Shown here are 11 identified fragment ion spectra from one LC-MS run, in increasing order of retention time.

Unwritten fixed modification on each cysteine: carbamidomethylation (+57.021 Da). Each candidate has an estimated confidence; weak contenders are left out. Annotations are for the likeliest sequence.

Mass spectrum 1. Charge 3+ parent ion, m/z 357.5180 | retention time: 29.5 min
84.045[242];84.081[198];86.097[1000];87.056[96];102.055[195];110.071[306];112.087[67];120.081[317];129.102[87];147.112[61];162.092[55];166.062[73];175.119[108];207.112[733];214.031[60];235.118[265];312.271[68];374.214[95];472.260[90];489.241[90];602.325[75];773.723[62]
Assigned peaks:
m/z 86.097: immonium L/I
m/z 110.071: immonium H
m/z 112.087: immonium R-NH3
m/z 120.081: immonium F
m/z 175.119: y1
m/z 207.112: a2
m/z 235.118: int. PH
m/z 374.214: y4
m/z 489.241: y5
m/z 602.325: y6
Possible identities:
1. SFPHLDAAGR	90%
Elemental formula: C47H71N15O14; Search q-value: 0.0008

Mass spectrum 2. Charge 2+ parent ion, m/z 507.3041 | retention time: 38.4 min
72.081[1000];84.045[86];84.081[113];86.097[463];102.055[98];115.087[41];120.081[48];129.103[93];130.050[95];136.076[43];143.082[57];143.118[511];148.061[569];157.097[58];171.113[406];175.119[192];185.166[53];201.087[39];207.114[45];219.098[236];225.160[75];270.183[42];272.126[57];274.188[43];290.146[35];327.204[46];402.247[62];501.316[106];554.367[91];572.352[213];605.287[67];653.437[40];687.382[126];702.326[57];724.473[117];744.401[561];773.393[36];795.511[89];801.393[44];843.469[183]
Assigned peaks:
m/z 72.081: immonium V
m/z 84.045: immonium E-H2O
m/z 84.081: immonium K-NH3
m/z 86.097: immonium L/I
m/z 102.055: immonium E
m/z 115.087: int. AA-CO
m/z 130.050: y1-H2O
m/z 143.082: int. AA
m/z 148.061: y1
m/z 201.087: y2-H2O
m/z 219.098: y2
m/z 272.126: y3-H2O
m/z 554.367: b5
m/z 653.437: b6
m/z 724.473: b7
m/z 795.511: b8
Possible identities:
1. KVVNIVAAAE	99%
Elemental formula: C45H80N12O14; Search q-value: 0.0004
Likely also present: GLVGDAVQVR (2+), giving b2 171.113, y1 175.119, b3 270.183, y2 274.188, b4 327.204, y3 402.247, y4 501.316, y5 572.352, y6 687.382, y7 744.401, y8 843.469

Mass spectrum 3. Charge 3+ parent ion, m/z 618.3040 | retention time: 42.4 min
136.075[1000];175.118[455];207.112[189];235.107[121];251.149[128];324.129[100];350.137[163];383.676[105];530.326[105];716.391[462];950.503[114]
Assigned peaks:
m/z 136.075: immonium Y
m/z 175.118: y1
m/z 207.112: a2
m/z 235.107: b2
m/z 251.149: int. HL
m/z 324.129: int. DAH
m/z 350.137: b3
m/z 530.326: y4
m/z 716.391: y6
m/z 950.503: y8
Possible identities:
1. YADAHLMTPHGELLER	90%
Elemental formula: C81H125N23O25S; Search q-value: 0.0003

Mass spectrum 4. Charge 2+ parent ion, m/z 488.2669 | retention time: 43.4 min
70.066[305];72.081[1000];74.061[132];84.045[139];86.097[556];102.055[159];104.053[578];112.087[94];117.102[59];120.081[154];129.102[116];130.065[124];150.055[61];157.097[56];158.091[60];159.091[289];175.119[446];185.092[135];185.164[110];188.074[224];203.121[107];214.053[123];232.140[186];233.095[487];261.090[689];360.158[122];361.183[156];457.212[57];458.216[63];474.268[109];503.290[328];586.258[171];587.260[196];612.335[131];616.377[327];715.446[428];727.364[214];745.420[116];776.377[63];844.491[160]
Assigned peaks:
m/z 72.081: immonium V
m/z 84.045: immonium E-H2O
m/z 86.097: immonium L/I
m/z 102.055: immonium E
m/z 104.053: immonium M
m/z 112.087: immonium R-NH3
m/z 158.091: y1-NH3
m/z 175.119: y1
m/z 233.095: a2
m/z 261.090: b2
m/z 360.158: b3
m/z 503.290: y4
m/z 616.377: y5
m/z 715.446: y6
m/z 844.491: y7
Possible identities:
1. MEVISQLR	99%
Elemental formula: C41H74N12O13S; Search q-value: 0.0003
Likely also present: RGENEVDWIEGR (3+), giving y2 232.140, y3 361.183, b4 457.212, y4 474.268, b5 586.258

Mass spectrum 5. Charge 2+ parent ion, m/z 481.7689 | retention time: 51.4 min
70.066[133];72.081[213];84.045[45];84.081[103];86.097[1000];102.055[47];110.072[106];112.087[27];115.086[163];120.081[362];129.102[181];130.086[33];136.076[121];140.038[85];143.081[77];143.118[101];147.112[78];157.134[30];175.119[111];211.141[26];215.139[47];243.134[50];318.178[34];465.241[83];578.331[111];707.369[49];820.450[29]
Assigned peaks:
m/z 84.045: immonium E-H2O
m/z 84.081: immonium K-NH3
m/z 86.097: immonium L/I
m/z 102.055: immonium E
m/z 115.086: a2
m/z 120.081: immonium F
m/z 129.102: y1-H2O
m/z 130.086: y1-NH3
m/z 143.081: b2
m/z 147.112: y1
m/z 215.139: int. IE-CO
m/z 243.134: int. IE
m/z 318.178: y3
m/z 465.241: y4
m/z 578.331: y5
m/z 707.369: y6
m/z 820.450: y7
Possible identities:
1. AAIEIFGNK	90%
2. AALELFGNK	10%
The sequence fits with Ile and with Leu.
Elemental formula: C44H71N11O13; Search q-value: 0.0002

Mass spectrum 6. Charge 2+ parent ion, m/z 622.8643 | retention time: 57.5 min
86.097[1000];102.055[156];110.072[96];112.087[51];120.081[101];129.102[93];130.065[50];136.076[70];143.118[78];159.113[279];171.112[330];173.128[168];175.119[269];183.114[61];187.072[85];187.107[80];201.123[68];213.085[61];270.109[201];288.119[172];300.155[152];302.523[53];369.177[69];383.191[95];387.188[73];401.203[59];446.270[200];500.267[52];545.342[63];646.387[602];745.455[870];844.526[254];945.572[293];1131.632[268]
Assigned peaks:
m/z 86.097: immonium L/I
m/z 102.055: immonium E
m/z 112.087: immonium R-NH3
m/z 143.118: a2
m/z 171.112: b2
m/z 173.128: int. TV-CO
m/z 175.119: y1
m/z 183.114: int. TV-H2O
m/z 187.072: int. GE
m/z 201.123: int. TV
m/z 270.109: int. GET-H2O
m/z 288.119: int. GET
m/z 300.155: b3
m/z 383.191: b4-H2O
m/z 387.188: int. GETV
m/z 401.203: b4
m/z 446.270: y4
m/z 500.267: b5
m/z 545.342: y5
m/z 646.387: y6
m/z 745.455: y7
m/z 844.526: y8
m/z 945.572: y9
m/z 1131.632: y11
Possible identities:
1. IGETVVTVTGLR	99%
Elemental formula: C54H97N15O18; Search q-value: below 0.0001

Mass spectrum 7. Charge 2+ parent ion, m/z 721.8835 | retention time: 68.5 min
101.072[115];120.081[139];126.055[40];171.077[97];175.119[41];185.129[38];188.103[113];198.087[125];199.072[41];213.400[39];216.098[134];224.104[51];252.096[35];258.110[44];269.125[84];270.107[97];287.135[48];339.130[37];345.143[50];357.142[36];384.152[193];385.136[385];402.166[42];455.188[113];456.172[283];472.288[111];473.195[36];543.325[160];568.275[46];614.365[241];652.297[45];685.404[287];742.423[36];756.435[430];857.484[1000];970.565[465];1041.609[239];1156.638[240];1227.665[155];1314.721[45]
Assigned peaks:
m/z 101.072: a1
m/z 185.129: int. AL
m/z 188.103: a2
m/z 198.087: b2-H2O
m/z 199.072: b2-NH3
m/z 216.098: b2
m/z 258.110: int. ADA
m/z 269.125: b3-H2O
m/z 270.107: b3-NH3
m/z 287.135: b3
m/z 345.143: int. SADA
m/z 384.152: b4-H2O
m/z 385.136: b4-NH3
m/z 402.166: b4
m/z 455.188: b5-H2O
m/z 456.172: b5-NH3
m/z 472.288: y4
m/z 473.195: b5
m/z 543.325: y5
m/z 568.275: b6-H2O
m/z 614.365: y6
m/z 685.404: y7
m/z 756.435: y8
m/z 857.484: y9
m/z 970.565: y10
m/z 1041.609: y11
m/z 1156.638: y12
m/z 1227.665: y13
m/z 1314.721: y14
Possible identities:
1. QSADALTAAAASLRP	99%
Elemental formula: C60H103N19O22; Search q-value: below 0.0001

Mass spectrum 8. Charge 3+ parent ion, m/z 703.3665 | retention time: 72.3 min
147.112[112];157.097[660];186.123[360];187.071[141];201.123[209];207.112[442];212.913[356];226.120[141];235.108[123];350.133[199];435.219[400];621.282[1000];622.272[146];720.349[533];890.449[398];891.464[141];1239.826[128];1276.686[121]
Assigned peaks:
m/z 147.112: y1
m/z 157.097: b2
m/z 186.123: y2-H2O
m/z 187.071: int. GE
m/z 207.112: int. SF-CO
m/z 226.120: b3-H2O
m/z 235.108: int. SF
m/z 350.133: int. SFD
m/z 435.219: y5
m/z 621.282: y7
m/z 720.349: y8
m/z 890.449: y10
Possible identities:
1. GVSFDLEAGKTLGIVGESGSGK	90%
Elemental formula: C91H150N24O33; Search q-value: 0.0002

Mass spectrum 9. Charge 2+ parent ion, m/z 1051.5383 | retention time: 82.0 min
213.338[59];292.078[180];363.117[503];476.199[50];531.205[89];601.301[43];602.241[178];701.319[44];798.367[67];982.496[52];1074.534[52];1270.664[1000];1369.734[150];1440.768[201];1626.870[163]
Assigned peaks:
m/z 292.078: b2
m/z 363.117: b3
m/z 476.199: b4
m/z 1074.534: y11
m/z 1270.664: y13
m/z 1369.734: y14
m/z 1440.768: y15
m/z 1626.870: y17
Possible identities:
1. CMAISVAVPVGQETADALAAK	90%
Elemental formula: C89H152N24O30S2; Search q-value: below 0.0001

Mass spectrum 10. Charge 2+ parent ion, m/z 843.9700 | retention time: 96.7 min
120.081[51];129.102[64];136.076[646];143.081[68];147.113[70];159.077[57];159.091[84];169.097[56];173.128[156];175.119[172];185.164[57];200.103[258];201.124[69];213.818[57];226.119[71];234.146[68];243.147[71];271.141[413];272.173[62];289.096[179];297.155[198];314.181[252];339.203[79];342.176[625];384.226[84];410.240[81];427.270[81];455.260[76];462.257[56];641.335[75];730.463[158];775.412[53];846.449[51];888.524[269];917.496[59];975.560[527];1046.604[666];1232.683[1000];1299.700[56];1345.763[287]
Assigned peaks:
m/z 120.081: immonium F
m/z 143.081: int. AA
m/z 159.077: int. AS
m/z 159.091: immonium W
m/z 175.119: y1
m/z 200.103: b3
m/z 243.147: a4
m/z 271.141: b4
m/z 314.181: a5
m/z 342.176: b5
m/z 455.260: b6
m/z 641.335: b7
m/z 730.463: y6
m/z 888.524: y8
m/z 975.560: y9
m/z 1046.604: y10
m/z 1232.683: y11
m/z 1345.763: y12
Possible identities:
1. AGAAAIWASGTPVFVLR	99%
Elemental formula: C79H123N21O20; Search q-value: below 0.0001

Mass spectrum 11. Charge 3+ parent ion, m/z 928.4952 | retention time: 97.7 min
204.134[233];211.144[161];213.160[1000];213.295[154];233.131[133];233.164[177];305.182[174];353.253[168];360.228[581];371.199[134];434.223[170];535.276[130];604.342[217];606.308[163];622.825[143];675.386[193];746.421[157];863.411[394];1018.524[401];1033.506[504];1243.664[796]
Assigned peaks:
m/z 204.134: y2
m/z 211.144: int. PL
m/z 213.160: b2
m/z 305.182: y3
m/z 360.228: b3
m/z 434.223: y4
m/z 535.276: y5
m/z 606.308: y6
m/z 863.411: y8
m/z 1033.506: y10
Possible identities:
1. VLFLNNAINHGVFTPLGIEQATETGK	90%
Elemental formula: C126H199N33O38; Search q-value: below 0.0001

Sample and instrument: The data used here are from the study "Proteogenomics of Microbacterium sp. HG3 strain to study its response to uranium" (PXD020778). The sample material stems from Microbacterium sp. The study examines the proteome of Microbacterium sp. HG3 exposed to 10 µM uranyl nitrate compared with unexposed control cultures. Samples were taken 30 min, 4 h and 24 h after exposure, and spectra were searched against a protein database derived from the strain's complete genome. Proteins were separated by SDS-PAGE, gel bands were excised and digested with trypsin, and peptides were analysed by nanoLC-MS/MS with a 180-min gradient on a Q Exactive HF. Recorded for this sample: strain: HG3. Proteins were cut into peptides with trypsin. Spectra were acquired on Q Exactive HF.